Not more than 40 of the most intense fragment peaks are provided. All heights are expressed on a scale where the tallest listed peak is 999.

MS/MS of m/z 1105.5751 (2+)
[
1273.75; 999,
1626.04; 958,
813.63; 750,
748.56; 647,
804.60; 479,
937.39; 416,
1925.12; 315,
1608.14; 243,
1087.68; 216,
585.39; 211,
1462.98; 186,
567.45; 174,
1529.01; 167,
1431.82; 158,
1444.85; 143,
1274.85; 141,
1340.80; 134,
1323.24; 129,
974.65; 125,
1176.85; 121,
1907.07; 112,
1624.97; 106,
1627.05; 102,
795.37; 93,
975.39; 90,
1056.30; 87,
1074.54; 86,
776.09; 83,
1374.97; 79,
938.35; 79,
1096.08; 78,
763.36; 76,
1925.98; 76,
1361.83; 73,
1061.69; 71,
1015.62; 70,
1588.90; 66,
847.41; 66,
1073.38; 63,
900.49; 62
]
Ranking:
* VYGK(+8)EPPGTPPMTVPHLDTR(+10) - 99%
Modified residues: a heavy SILAC label on K4 and a heavy SILAC label on R20
Molecular formula: C86[13C]12H154N20[15N]6O29S
Calculated mass: 2209.1320 Da
Precursor mass error: +1.6 ppm
Explained intensity: 79%
Protein: Probable malate:quinone oxidoreductase 2 (mqo2, P65424)
Position in protein: 288-307
Species: Staphylococcus aureus
Measured neutral mass: 2209.136 Da
Peak assignments:
[
1273.75; 999 (y11),
1626.04; 958 (y15),
813.63; 750 (y15^2),
748.56; 647 (y6),
804.60; 479 (y15-H2O^2),
937.39; 416 (b9 or y17-H2O^2),
1925.12; 315 (b18),
1608.14; 243 (unassigned),
1087.68; 216 (unassigned),
585.39; 211 (b5),
1462.98; 186 (b14),
567.45; 174 (b5-H2O),
1529.01; 167 (y14),
1431.82; 158 (y13),
1444.85; 143 (b14-H2O),
1274.85; 141 (y11 iso1),
1340.80; 134 (unassigned),
1323.24; 129 (unassigned),
974.65; 125 (y18^2),
1176.85; 121 (y10),
1907.07; 112 (b18-H2O),
1624.97; 106 (unassigned),
1627.05; 102 (y15 iso1),
795.37; 93 (unassigned),
975.39; 90 (unassigned),
1056.30; 87 (y19^2),
1074.54; 86 (unassigned),
776.09; 83 (unassigned),
1374.97; 79 (y12),
938.35; 79 (unassigned),
1096.08; 78 (unassigned),
763.36; 76 (unassigned),
1925.98; 76 (b18 iso1),
1361.83; 73 (unassigned),
1061.69; 71 (y9-H2O),
1015.62; 70 (unassigned),
1588.90; 66 (unassigned),
847.41; 66 (y7),
1073.38; 63 (unassigned),
900.49; 62 (unassigned)
]

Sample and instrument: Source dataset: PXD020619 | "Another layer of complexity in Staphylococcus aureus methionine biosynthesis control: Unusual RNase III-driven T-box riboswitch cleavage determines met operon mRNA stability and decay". Species sampled: Staphylococcus aureus subsp. aureus str. Newman. The protease used was trypsin. The fragmentation method was CID. The fragment scans are low resolution (about ±0.5 m/z).